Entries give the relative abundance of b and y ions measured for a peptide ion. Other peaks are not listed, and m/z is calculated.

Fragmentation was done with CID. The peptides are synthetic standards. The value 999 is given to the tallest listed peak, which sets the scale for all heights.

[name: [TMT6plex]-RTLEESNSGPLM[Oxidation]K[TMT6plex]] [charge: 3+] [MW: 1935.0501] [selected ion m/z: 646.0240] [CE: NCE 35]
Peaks
moz 602.312 | y 999 | id b(9)^2+
moz 367.228 | y 599 | id y(4)^2+
moz 376.276 | y 599 | id y(1)
moz 523.311 | y 599 | id y(2)
moz 573.801 | y 599 | id b(8)^2+
moz 707.380 | y 599 | id b(11)^2+
moz 365.226 | y 400 | id b(4)^2+
moz 429.748 | y 400 | id b(5)^2+
moz 530.285 | y 400 | id b(7)^2+
moz 733.448 | y 400 | id y(4)
moz 780.898 | y 400 | id b(12)^2+
moz 790.469 | y 400 | id y(5)
moz 858.488 | y 400 | id b(5)
moz 1203.617 | y 400 | id b(9)
moz 395.738 | y 200 | id y(5)^2+
moz 636.395 | y 200 | id y(3)
moz 650.838 | y 200 | id b(10)^2+
moz 1059.563 | y 200 | id b(7)
moz 1146.595 | y 200 | id b(8)

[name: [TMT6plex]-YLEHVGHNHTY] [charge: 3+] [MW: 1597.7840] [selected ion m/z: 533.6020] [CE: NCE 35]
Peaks
moz 386.713 | y 999 | id b(4)^2+
moz 436.247 | y 340 | id b(5)^2+
moz 658.839 | y 340 | id b(9)^2+
moz 635.360 | y 330 | id b(3)
moz 728.311 | y 210 | id y(6)
moz 772.419 | y 210 | id b(4)
moz 283.129 | y 120 | id y(2)
moz 414.193 | y 110 | id y(7)^2+
moz 464.758 | y 100 | id b(6)^2+
moz 590.309 | y 100 | id b(8)^2+
moz 482.723 | y 70 | id y(8)^2+
moz 827.379 | y 70 | id y(7)
moz 506.318 | y 50 | id b(2)
moz 182.081 | y 30 | id y(1)
moz 420.188 | y 30 | id y(3)
moz 671.290 | y 30 | id y(5)
moz 709.362 | y 30 | id b(10)^2+
moz 871.488 | y 30 | id b(5)
moz 336.148 | y 20 | id y(5)^2+
moz 364.659 | y 20 | id y(6)^2+
moz 393.234 | y 20 | id b(1)
moz 547.244 | y 20 | id y(9)^2+
moz 928.509 | y 20 | id b(6)

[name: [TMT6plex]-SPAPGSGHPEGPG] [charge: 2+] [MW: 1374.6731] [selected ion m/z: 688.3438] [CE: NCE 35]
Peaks
moz 920.479 | y 999 | id b(8)
moz 573.791 | y 659 | id b(10)^2+
moz 602.301 | y 659 | id b(11)^2+
moz 456.209 | y 519 | id y(5)
moz 460.743 | y 270 | id b(8)^2+
moz 485.292 | y 160 | id b(3)
moz 783.420 | y 160 | id b(7)
moz 891.396 | y 120 | id y(10)
moz 1059.485 | y 100 | id y(12)
moz 230.114 | y 90 | id y(3)
moz 317.202 | y 70 | id b(1)
moz 369.164 | y 60 | id y(8)^2+
moz 650.289 | y 60 | id y(7)
moz 726.398 | y 50 | id b(6)
moz 509.269 | y 40 | id b(9)^2+
moz 639.366 | y 40 | id b(5)
moz 593.268 | y 30 | id y(6)
moz 1146.574 | y 20 | id b(10)
moz 359.156 | y 10 | id y(4)
moz 737.321 | y 10 | id y(8)

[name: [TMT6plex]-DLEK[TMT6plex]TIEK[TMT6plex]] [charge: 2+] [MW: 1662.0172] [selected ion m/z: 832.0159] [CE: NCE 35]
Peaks
moz 659.921 | y 999 | id y(7)^2+
moz 376.276 | y 250 | id y(1)
moz 538.858 | y 160 | id y(5)^2+
moz 1287.756 | y 160 | id b(7)
moz 719.450 | y 130 | id y(4)
moz 345.197 | y 120 | id b(1)
moz 644.382 | y 120 | id b(7)^2+
moz 587.324 | y 110 | id b(3)
moz 944.582 | y 110 | id b(4)
moz 1076.708 | y 90 | id y(5)
moz 505.318 | y 70 | id y(2)
moz 618.402 | y 70 | id y(3)
moz 1318.835 | y 60 | id y(7)
moz 603.379 | y 50 | id y(6)^2+
moz 1158.714 | y 50 | id b(6)
moz 1205.751 | y 50 | id y(6)
moz 458.281 | y 40 | id b(2)
moz 1045.629 | y 40 | id b(5)
moz 579.860 | y 20 | id b(6)^2+
moz 472.794 | y 10 | id b(4)^2+
moz 523.318 | y 10 | id b(5)^2+

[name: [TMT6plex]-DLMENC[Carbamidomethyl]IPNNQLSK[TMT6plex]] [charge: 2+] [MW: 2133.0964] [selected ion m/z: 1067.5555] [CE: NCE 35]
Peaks
moz 1029.589 | y 999 | id y(7)
moz 1105.522 | y 440 | id b(7)
moz 992.438 | y 310 | id b(6)
moz 718.364 | y 130 | id b(4)
moz 832.407 | y 110 | id b(5)
moz 1416.747 | y 90 | id y(10)
moz 589.322 | y 80 | id b(3)
moz 1142.673 | y 80 | id y(8)
moz 463.308 | y 70 | id y(2)
moz 345.197 | y 60 | id b(1)
moz 458.281 | y 60 | id b(2)
moz 1302.704 | y 60 | id y(9)
moz 376.276 | y 50 | id y(1)
moz 818.493 | y 50 | id y(5)
moz 576.392 | y 40 | id y(3)
moz 1545.789 | y 40 | id y(11)
moz 704.450 | y 30 | id y(4)
moz 932.536 | y 30 | id y(6)
moz 1316.618 | y 30 | id b(9)
moz 1676.830 | y 30 | id y(12)
moz 1430.661 | y 20 | id b(10)
moz 1558.719 | y 20 | id b(11)
moz 1671.803 | y 20 | id b(12)
moz 1758.835 | y 20 | id b(13)
moz 1789.914 | y 20 | id y(13)

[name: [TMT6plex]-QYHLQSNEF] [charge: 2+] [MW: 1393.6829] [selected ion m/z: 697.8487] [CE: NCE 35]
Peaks
moz 615.309 | y 999 | id b(8)^2+
moz 771.435 | y 300 | id b(4)
moz 450.250 | y 280 | id b(5)^2+
moz 658.351 | y 270 | id b(3)
moz 899.494 | y 270 | id b(5)
moz 624.262 | y 180 | id y(5)
moz 550.788 | y 170 | id b(7)^2+
moz 493.766 | y 90 | id b(6)^2+
moz 521.292 | y 70 | id b(2)
moz 986.526 | y 60 | id b(6)
moz 386.221 | y 50 | id b(4)^2+
moz 737.346 | y 50 | id y(6)
moz 358.229 | y 40 | id b(1)
moz 496.204 | y 40 | id y(4)
moz 874.405 | y 40 | id y(7)
moz 295.129 | y 20 | id y(2)
moz 1100.569 | y 20 | id b(7)
moz 409.172 | y 10 | id y(3)
moz 519.238 | y 10 | id y(8)^2+
moz 1037.469 | y 10 | id y(8)

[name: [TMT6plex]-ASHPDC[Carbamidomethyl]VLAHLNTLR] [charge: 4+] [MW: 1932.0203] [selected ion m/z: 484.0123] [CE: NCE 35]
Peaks
moz 470.250 | y 999 | id y(12)^3+
moz 525.298 | y 300 | id b(3)
moz 590.803 | y 190 | id b(9)^2+
moz 439.891 | y 180 | id b(10)^3+
moz 616.378 | y 150 | id y(5)
moz 503.294 | y 130 | id y(4)
moz 598.832 | y 120 | id y(10)^2+
moz 555.284 | y 110 | id b(8)^2+
moz 656.346 | y 90 | id y(11)^2+
moz 704.872 | y 90 | id y(12)^2+
moz 369.193 | y 70 | id b(5)^2+
moz 498.742 | y 60 | id b(7)^2+
moz 377.222 | y 50 | id y(6)^2+
moz 659.332 | y 50 | id b(10)^2+
moz 388.239 | y 40 | id b(2)
moz 389.251 | y 30 | id y(3)
moz 449.208 | y 30 | id b(6)^2+
moz 469.283 | y 30 | id y(8)^2+
moz 515.937 | y 30 | id y(13)^3+
moz 753.437 | y 30 | id y(6)
moz 263.153 | y 20 | id b(3)^2+
moz 412.741 | y 20 | id y(7)^2+
moz 518.817 | y 20 | id y(9)^2+
moz 824.474 | y 20 | id y(7)
moz 175.119 | y 10 | id y(1)
moz 301.207 | y 10 | id b(1)
moz 549.282 | y 10 | id b(13)^3+
moz 937.558 | y 10 | id y(8)

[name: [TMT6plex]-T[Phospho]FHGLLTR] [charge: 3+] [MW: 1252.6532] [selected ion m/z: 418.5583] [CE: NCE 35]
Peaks
moz 559.356 | y 999 | id y(5)
moz 348.711 | y 659 | id y(6)^2+
moz 389.251 | y 270 | id y(3)
moz 376.670 | y 180 | id b(4)^2+
moz 502.335 | y 180 | id y(4)
moz 433.212 | y 110 | id b(5)^2+
moz 411.184 | y 100 | id b(1)
moz 276.167 | y 60 | id y(2)
moz 175.119 | y 50 | id y(1)
moz 489.754 | y 40 | id b(6)^2+
moz 558.253 | y 30 | id b(2)
moz 422.245 | y 10 | id y(7)^2+
moz 540.278 | y 10 | id b(7)^2+